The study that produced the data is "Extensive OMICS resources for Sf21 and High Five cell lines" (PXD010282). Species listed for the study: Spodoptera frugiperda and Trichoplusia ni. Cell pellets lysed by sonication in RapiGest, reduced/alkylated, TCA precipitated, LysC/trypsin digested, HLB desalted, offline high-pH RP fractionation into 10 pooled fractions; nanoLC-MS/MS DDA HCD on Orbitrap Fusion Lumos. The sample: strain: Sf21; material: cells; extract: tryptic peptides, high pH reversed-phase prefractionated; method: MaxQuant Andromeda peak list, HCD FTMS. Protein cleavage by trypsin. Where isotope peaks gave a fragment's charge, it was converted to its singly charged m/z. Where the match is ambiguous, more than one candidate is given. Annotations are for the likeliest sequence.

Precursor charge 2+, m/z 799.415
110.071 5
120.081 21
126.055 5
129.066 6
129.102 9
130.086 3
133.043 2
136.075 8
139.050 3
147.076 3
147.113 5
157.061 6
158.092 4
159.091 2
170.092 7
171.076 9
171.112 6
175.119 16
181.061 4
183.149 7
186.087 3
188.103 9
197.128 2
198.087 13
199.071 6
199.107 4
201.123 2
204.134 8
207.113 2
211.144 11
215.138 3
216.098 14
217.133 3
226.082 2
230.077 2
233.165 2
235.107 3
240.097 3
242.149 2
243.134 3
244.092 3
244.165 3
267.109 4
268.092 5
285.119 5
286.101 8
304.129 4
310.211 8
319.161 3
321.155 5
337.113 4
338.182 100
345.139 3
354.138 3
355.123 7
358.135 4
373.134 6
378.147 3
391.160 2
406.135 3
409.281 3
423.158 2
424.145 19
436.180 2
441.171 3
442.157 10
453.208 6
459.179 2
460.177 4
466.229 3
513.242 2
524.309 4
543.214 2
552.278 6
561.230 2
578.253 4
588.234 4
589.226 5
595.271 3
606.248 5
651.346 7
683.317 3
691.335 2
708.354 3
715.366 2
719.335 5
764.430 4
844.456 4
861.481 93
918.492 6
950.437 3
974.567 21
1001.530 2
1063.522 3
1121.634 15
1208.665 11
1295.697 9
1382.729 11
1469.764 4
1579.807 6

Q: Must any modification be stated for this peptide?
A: Negative.

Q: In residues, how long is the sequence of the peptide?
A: Peptide length = 14 residues.

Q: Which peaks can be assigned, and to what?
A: y1 +R = 175.119; y2 +Y = 338.182; y3 +D = 453.208; y4 +V = 552.278; y5 +V = 651.346; y6 +L = 764.430; y7 +P = 861.481; y8 +L = 974.567; y9 +F = 1121.634; y10 +S = 1208.665; y11 +S = 1295.697; y12 +S = 1382.729; y13 +S = 1469.764; b2 +QS = 216.098; y1-NH3 = 158.092; y2-NH3 = 321.155; y3-NH3 = 436.180; y7-NH3 = 844.456; b2-H2O = 198.087; b2-NH3 = 199.071; b3-H2O = 285.119; b3-NH3 = 286.101; b4-NH3 = 373.134; b5-H2O = 459.179; b6-H2O = 606.248; b7-H2O = 719.335; a2 = 188.103; LP-CO internal = 183.149; SF-CO internal = 207.113; LP internal = 211.144; SF internal = 235.107; PLV internal = 310.211; PLVV internal = 409.281; PLVVD internal = 524.309; imm(F) = 120.081; imm(Y) = 136.075

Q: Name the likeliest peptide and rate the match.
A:
- QSSSSFLPLVVDYR: 99%

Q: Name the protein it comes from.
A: polyribonucleotide nucleotidyltransferase (LOC118275858, A0A9R0DPT2, Spodoptera frugiperda), residues 75 to 88 (shared; other genes: 1).

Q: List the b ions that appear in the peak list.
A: b2.

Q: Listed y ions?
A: y1, y2, y3, y4, y5, y6, y7, y8, y9, y10, y11, y12 and y13.